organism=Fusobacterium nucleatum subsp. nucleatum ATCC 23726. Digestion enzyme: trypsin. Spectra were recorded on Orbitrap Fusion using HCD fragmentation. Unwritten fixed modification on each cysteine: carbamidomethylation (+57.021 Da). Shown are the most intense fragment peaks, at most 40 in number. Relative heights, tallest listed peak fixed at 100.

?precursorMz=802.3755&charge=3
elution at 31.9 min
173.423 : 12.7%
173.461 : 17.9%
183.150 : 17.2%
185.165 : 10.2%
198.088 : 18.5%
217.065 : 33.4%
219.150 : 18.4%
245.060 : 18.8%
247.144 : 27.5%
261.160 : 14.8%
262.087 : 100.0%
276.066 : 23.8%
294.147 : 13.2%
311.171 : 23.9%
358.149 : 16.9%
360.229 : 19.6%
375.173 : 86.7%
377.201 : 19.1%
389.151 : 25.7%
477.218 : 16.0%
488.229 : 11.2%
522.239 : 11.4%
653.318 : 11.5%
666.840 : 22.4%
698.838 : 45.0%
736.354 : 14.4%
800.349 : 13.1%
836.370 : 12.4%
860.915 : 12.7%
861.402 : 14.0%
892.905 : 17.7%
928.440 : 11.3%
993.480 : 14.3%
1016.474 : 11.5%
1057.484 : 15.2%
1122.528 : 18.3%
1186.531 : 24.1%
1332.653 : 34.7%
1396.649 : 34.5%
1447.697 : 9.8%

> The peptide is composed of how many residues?
Number of residues: 19.

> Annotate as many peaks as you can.
y3 (377.201) | y5 (653.318) | y6 (800.349) | y7 (928.440) | y8 (1057.484) | y9 (1186.531) | y11 (1396.649) | y11^2 (698.838) | y13^2 (836.370) | y14^2 (892.905) | b2 (262.087) | b3 (375.173) | b4 (522.239) | y4-H2O (488.229) | y6-CH4SO (736.354) | y9-CH4SO (1122.528) | y11-CH4SO^2 (666.840) | y12-CH4SO (1447.697) | y14-CH4SO^2 (860.915) | b2-CH4SO (198.088) | b2-NH3 (245.060) | b3-CH4SO (311.171) | b3-NH3 (358.149) | internal FV-CO (219.150) | internal FV (247.144) | internal LF (261.160) | internal CD (276.066) | internal LFV (360.229) | internal LCD (389.151)

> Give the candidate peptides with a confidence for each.
M[+15.9949]NLFVLCDPIEEKM[+15.9949]FETEK
Probability: 0.99
Lower-ranked matches: -

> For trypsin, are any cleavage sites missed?
Yes, 1; the enzyme did not cut after K13.

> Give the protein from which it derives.
Oxidoreductase, NAD-binding domain protein (wlbA, D5RFG6), residues 27 to 45.

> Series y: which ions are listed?
y3, y5, y6, y7, y8, y9, y11, y13 and y14.